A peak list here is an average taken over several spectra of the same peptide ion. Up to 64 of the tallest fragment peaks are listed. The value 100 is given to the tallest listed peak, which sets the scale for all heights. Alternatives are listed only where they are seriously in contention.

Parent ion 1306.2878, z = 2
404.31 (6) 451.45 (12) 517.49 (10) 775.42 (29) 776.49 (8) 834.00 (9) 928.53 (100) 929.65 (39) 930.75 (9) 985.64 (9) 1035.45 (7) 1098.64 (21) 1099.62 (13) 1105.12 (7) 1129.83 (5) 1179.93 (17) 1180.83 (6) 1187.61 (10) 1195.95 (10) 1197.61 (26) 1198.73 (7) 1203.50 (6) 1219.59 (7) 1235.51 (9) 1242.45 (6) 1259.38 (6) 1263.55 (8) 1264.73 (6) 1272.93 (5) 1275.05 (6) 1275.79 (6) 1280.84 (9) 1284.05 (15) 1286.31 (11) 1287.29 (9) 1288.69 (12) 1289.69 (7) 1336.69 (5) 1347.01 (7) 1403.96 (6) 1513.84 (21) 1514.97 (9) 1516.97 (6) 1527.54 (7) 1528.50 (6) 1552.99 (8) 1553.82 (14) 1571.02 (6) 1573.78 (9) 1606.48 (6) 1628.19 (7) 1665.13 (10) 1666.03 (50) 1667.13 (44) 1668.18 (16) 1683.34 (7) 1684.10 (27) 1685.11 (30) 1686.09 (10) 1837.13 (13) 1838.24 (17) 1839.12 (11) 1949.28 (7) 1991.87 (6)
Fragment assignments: 404.31 [b1], 451.45 [y1], 517.49 [b2], 775.42 [b4], 776.49 [b4+i], 928.53 [y6], 929.65 [y6+i], 985.64 [b6], 1098.64 [b7], 1099.62 [b7+i], 1235.51 [b8], 1275.79 [y9], 1336.69 [b9], 1513.84 [y11], 1514.97 [y11+i], 1552.99 [b11-H2O], 1571.02 [b11], 1666.03 [b12-H2O], 1667.13 [b12-H2O+i], 1684.10 [b12], 1685.11 [b12+i], 1837.13 [y14], 1838.24 [y14+i]
Candidate sequences:
1) (+304.21)-VIEEPLIHTFSLPPALVK(+304.21), probability 99%
Chemical formula: C110[13C]14H203N27[15N]2O31
Theoretical neutral mass: 2610.5610 Da
Matched intensity: 58%
Bond coverage: 10 of 17
Protein: Allene oxide synthase, chloroplastic (CYP74A, Q96242)
Taxon: Arabidopsis thaliana

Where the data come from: Species: Arabidopsis thaliana. Fragmentation used: CID. MS2 resolution: low (0.5 m/z tolerance).